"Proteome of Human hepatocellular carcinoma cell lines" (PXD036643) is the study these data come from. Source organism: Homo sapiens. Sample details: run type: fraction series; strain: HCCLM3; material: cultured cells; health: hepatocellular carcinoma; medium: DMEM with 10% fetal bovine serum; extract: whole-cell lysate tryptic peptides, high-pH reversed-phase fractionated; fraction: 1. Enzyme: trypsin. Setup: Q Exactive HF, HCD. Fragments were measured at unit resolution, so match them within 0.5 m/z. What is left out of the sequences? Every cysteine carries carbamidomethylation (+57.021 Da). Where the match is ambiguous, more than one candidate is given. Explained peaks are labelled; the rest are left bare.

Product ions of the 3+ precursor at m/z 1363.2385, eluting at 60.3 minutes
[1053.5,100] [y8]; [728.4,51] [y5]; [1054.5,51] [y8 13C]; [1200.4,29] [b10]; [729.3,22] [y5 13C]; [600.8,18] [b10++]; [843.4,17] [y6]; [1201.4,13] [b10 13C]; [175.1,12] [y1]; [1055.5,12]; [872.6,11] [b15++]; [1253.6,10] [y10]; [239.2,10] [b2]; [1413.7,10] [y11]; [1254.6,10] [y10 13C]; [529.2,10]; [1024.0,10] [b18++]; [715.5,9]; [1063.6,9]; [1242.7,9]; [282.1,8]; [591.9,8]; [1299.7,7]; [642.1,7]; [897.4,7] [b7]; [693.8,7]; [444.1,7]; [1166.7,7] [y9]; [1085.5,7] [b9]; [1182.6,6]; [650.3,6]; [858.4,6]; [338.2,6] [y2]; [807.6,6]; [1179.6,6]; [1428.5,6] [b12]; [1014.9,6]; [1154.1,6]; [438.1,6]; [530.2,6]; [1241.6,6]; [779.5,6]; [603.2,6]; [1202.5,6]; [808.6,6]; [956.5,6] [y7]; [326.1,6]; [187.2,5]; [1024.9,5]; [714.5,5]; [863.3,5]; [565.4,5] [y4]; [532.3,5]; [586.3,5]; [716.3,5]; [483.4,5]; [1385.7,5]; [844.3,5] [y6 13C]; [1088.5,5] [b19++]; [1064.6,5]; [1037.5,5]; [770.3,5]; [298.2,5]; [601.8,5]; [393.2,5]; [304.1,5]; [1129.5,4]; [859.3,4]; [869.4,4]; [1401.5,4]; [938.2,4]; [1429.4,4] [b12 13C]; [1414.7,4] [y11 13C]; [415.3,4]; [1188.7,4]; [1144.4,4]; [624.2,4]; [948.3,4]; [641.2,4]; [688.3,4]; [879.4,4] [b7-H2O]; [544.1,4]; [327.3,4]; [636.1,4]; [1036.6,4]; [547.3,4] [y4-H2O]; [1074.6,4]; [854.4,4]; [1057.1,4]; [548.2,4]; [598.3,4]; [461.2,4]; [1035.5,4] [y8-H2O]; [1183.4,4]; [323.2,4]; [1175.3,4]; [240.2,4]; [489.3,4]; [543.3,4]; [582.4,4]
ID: HTEDREEGMDVEEGEMGDEEAPTTCSIPIDYNLYR (firm, 99%)
PTMs: only the fixed ones; Calculated monoisotopic mass: 4086.7041 Da; Precursor error: -2.6 ppm; Intensity explained: 54%; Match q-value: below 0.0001; Protein's organism: Homo sapiens; Order not fixed by the main ion series: H1-T2, E3-E7, G8-M9, V11-E12, E13-E15, M16-D18, E20-T24, N32-L33